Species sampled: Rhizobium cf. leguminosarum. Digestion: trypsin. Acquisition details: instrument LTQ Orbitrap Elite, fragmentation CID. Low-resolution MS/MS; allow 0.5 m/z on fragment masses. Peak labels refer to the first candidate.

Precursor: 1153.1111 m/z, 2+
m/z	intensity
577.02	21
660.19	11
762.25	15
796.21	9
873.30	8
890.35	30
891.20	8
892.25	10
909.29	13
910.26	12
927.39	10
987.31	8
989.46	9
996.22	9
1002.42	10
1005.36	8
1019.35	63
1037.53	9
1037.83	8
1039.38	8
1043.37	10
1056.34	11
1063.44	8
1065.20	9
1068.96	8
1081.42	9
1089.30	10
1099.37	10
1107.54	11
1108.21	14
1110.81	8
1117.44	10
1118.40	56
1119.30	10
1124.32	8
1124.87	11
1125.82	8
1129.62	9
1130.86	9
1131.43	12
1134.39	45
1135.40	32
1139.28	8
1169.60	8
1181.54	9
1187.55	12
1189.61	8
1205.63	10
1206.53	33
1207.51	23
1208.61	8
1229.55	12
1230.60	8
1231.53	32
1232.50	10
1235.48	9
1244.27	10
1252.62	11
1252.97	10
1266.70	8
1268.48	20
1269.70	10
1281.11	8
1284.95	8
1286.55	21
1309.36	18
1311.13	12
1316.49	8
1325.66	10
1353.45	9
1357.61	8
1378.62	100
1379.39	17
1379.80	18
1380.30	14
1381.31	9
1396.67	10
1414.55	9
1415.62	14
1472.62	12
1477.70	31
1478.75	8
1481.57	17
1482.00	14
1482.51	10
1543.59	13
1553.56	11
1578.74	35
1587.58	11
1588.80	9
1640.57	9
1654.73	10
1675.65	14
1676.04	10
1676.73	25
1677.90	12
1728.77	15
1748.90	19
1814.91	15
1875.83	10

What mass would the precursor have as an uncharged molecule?
(m/z − 1.00728) × 2 = 2304.208 Da.

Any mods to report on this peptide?
Modifications to report: none.

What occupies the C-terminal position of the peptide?
The residue is arginine (R).

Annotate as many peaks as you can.
762.25: y7
890.35: y8 +Q
1019.35: y9 +E
1118.40: y10 +V
1231.53: y11 +L
1378.62: y12 +F
1477.70: y13 +V
1578.74: y14 +T
1748.90: y16 +GL
1039.38: y19++ +EAE
927.39: b9
1187.55: b11 +FL
1286.55: b12 +V
1415.62: b13 +E
1543.59: b14 +Q
1728.77: b16 +NA
1875.83: b17 +F
873.30: y8-NH3
909.29: b9-H2O
1056.34: b10-H2O
1169.60: b11-H2O
1268.48: b12-H2O
891.20: y8 13C
1119.30: y10 13C
1232.50: y11 13C
1478.75: y13 13C

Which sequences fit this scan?
LNEAEGLTVFLVEQNAFAALR - secure